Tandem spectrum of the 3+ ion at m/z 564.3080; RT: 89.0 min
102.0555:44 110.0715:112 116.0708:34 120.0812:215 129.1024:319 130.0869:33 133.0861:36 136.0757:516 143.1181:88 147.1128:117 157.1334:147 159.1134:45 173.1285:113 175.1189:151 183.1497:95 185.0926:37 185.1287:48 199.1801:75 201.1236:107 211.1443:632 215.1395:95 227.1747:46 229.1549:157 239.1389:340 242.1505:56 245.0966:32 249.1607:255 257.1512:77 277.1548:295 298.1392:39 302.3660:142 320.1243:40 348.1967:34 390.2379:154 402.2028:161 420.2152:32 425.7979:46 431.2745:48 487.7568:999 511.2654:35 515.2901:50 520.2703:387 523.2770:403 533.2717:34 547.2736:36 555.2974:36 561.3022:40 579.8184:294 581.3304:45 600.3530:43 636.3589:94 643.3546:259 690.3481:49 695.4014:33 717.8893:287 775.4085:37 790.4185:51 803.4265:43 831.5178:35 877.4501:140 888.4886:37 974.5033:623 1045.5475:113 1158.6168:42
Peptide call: (+42.01)-TLYLLAPSFPDKQR (0.99)
Mods: acetylation on the N-terminus | Monoisotopic mass: 1689.9090 Da | Backbone bonds with an ion: 10 of 13 | From protein: Citron Rho-interacting kinase (CIT, O14578) | Residues whose order the peaks leave open: T1-L2, P10-D11, K12-Q13
Matched peaks:
102.0555 44 n/a
110.0715 112 n/a
116.0708 34 a1
120.0812 215 F immonium
129.1024 319 n/a
130.0869 33 n/a
133.0861 36 n/a
136.0757 516 Y immonium
143.1181 88 n/a
147.1128 117 n/a
157.1334 147 int. LA-CO
159.1134 45 n/a
173.1285 113 n/a
175.1189 151 y1
183.1497 95 n/a
185.0926 37 int. PS
185.1287 48 int. LA
199.1801 75 int. LL-CO
201.1236 107 n/a
211.1443 632 n/a
215.1395 95 n/a
227.1747 46 int. LL
229.1549 157 a2
239.1389 340 b2-H2O
242.1505 56 n/a
245.0966 32 n/a
249.1607 255 int. LY-CO
257.1512 77 b2
277.1548 295 int. LY
298.1392 39 n/a
302.3660 142 n/a
320.1243 40 n/a
348.1967 34 n/a
390.2379 154 int. LYL
402.2028 161 b3-H2O
420.2152 32 b3
425.7979 46 n/a
431.2745 48 y3
487.7568 999 y8^2
511.2654 35 n/a
515.2901 50 b4-H2O
520.2703 387 n/a
523.2770 403 y9^2
533.2717 34 n/a
547.2736 36 n/a
555.2974 36 n/a
561.3022 40 n/a
579.8184 294 y10^2
581.3304 45 n/a
600.3530 43 n/a
636.3589 94 y11^2
643.3546 259 y5
690.3481 49 n/a
695.4014 33 n/a
717.8893 287 y12^2
775.4085 37 n/a
790.4185 51 y6
803.4265 43 n/a
831.5178 35 n/a
877.4501 140 y7
888.4886 37 n/a
974.5033 623 y8
1045.5475 113 y9
1158.6168 42 y10

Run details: Organism(s): Homo sapiens. The proteins had been digested by trypsin. Fragmentation method: HCD.